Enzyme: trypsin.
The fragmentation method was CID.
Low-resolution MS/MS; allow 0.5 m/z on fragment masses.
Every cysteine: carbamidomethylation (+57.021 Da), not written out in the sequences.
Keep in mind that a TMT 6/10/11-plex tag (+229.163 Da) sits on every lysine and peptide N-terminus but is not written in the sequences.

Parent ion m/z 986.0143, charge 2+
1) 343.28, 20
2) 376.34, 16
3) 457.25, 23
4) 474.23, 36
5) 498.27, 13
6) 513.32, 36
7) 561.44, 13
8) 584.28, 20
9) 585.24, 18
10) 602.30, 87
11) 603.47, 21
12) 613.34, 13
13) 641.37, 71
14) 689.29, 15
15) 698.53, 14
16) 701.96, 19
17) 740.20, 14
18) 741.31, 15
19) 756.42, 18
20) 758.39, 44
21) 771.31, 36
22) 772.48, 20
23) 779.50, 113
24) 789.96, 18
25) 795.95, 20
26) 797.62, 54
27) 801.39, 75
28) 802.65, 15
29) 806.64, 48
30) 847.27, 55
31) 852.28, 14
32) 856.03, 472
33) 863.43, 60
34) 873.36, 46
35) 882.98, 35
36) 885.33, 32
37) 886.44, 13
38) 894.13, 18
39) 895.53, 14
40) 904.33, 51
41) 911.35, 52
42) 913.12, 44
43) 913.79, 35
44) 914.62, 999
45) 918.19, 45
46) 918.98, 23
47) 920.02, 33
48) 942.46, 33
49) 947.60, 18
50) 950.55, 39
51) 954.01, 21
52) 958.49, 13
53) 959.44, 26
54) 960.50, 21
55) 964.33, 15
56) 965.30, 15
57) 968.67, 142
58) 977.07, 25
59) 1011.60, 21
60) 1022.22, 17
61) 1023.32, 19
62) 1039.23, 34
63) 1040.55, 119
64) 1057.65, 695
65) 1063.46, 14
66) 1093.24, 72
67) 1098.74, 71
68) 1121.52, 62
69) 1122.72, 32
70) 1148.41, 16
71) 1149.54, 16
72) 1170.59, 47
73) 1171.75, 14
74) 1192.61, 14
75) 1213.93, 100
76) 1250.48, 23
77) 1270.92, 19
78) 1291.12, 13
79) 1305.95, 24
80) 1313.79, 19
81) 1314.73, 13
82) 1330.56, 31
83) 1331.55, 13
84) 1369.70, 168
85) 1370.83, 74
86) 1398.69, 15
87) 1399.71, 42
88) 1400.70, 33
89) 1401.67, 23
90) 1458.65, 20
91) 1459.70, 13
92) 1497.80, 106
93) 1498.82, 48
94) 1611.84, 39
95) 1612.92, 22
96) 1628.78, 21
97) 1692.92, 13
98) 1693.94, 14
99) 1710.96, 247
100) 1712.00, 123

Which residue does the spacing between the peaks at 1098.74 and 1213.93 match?
The interval measures 115.19 and matches aspartate (D), residue mass 115.03.

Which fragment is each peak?
y4 474.23; y5 +Q 602.30; y7 +GV 758.39; y8 +D 873.36; y10 +PS 1057.65; y11 +L 1170.59; y12 +C 1330.56; y13 +Q 1458.65; y15 +GL 1628.78; b3 +LGL 513.32; b4 +Q 641.37; b5 +C 801.39; b6 +L 914.62; b7 +P 1011.60; b8 +S 1098.74; b9 +D 1213.93; b11 +GV 1369.70; b12 +Q 1497.80; b14 +NV 1710.96; y4-NH3 457.25; y5-H2O 584.28; y9-H2O 942.46; y10-NH3 1040.55; parent-H2O++ 977.07; y5 isotope 603.47; y11 isotope 1171.75; y12 isotope 1331.55; b11 isotope 1370.83; y13 isotope 1459.70; b12 isotope 1498.82; b14 isotope 1712.00

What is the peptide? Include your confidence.
* LGLQCLPSDGVQNVNQ	0.99

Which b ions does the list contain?
b3, b4, b5, b6, b7, b8, b9, b11, b12 and b14.

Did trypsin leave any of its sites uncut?
No, none.

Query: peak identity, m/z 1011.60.
m/z: 1011.60 | Ion: b7 | Description: the first 7 residues (LGLQCLP), charge 1+